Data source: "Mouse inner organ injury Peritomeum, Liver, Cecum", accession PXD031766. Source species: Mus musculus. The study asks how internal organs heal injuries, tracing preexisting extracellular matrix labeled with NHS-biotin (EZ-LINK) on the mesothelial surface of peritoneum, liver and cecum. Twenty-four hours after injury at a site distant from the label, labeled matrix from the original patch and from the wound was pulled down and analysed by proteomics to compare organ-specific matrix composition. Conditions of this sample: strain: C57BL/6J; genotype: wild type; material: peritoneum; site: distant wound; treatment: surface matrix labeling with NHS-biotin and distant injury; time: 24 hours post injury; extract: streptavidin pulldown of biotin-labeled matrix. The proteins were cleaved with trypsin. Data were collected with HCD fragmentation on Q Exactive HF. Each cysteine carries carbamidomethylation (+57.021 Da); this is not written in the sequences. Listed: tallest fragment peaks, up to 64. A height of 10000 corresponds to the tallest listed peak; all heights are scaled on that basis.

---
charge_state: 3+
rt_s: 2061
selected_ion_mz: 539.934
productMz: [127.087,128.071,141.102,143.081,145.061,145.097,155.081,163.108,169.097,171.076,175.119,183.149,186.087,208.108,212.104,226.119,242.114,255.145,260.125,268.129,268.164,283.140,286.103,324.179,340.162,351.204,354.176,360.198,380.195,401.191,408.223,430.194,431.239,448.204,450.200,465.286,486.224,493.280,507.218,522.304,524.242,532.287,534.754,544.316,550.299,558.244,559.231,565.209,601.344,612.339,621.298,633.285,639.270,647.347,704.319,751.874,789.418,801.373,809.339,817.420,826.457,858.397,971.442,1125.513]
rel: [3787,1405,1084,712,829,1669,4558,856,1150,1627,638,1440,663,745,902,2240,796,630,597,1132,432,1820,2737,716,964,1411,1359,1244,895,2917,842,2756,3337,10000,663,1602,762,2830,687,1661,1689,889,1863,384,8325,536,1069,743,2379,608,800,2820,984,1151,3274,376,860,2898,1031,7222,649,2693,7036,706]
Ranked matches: unidentified
Neutral mass: 1616.780 Da